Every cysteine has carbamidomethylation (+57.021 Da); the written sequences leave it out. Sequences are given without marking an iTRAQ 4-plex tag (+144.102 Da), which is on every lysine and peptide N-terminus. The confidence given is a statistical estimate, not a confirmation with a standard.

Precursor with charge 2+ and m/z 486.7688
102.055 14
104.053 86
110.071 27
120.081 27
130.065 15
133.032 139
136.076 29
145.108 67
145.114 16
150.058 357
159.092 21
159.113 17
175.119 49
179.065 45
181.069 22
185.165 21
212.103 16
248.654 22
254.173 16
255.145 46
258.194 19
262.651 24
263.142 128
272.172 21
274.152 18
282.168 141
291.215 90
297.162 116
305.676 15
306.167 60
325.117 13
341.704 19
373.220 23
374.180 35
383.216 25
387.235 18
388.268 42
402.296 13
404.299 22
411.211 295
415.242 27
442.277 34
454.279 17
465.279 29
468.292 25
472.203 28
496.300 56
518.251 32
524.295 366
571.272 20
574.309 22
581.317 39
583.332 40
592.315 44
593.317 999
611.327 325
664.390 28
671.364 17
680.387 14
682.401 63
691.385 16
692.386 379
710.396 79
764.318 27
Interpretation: HELSVIM (0.90); else HELSVLM (0.05)
Calculated mass: 971.5232 Da | Error: -0.1 ppm | Explained intensity: 74% | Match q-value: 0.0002
Identified fragments under the best match: imm(E) at 102.055, imm(M) at 104.053, imm(H) at 110.071, tag ion at 145.108, y1 at 150.058, a1 at 254.173, y2 at 263.142, b1 at 282.168, b4-H2O 2+ at 297.162, b4 2+ at 306.167, a2 at 383.216, b2 at 411.211, a3 at 496.300, b3 at 524.295, a4 at 583.332, b4-H2O at 593.317, b4 at 611.327, a5 at 682.401, b5-H2O at 692.386, b5 at 710.396

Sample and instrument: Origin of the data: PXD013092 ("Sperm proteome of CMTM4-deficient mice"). Species of origin: Mus musculus. For digestion, trypsin was used. Measured on Q Exactive.